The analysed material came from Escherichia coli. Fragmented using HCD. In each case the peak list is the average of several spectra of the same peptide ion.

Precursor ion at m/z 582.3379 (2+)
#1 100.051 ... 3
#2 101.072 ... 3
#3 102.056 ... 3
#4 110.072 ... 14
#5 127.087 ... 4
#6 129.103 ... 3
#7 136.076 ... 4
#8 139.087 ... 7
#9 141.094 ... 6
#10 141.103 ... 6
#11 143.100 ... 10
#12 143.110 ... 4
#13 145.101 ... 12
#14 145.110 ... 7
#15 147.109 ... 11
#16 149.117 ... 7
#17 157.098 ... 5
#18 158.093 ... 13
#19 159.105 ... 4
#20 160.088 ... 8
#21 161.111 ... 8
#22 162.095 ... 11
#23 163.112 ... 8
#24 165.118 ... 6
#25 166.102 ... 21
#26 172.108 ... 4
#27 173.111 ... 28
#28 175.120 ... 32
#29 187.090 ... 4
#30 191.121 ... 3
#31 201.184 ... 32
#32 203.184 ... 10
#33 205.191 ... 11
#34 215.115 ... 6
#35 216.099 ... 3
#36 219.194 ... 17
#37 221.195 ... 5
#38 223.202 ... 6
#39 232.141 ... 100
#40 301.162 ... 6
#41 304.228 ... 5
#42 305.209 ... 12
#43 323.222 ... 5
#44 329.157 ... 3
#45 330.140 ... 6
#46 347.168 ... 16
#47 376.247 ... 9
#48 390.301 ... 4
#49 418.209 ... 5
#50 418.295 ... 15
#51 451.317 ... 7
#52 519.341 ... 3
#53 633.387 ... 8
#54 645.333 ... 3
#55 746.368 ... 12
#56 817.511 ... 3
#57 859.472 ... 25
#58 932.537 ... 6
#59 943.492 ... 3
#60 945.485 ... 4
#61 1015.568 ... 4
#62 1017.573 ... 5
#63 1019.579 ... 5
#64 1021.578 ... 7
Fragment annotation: y(1) (175.120) | y(2) (232.141) | y(3) (347.168) | y(4) (418.209) | y(6) (645.333) | y(7) (746.368) | b(1) (418.295) | b(2) (519.341) | b(3) (633.387) | b(5) (817.511) | b(6) (932.537) | y(1)-NH3 (158.093) | y(2)-NH3 (215.115) | y(3)-H2O (329.157) | y(3)-NH3 (330.140) | a(1) (390.301) | cleaved tag (305.209)
Peptide call: [iTRAQ8plex]-ITNLAN[Deamidated]GR
Assignment confidence: almost certain
PTMs: an iTRAQ 8-plex tag on the N-terminus and deamidation on N6; Elemental formula: C42[13C]7H86N15[15N]O16; Matched intensity: 39%; Cleavages seen: 7 of 7; From protein: Endolytic peptidoglycan transglycosylase RlpA (rlpA, P10100); Position in protein: 121-128; Organism: Escherichia coli; Order not fixed by the main ion series: none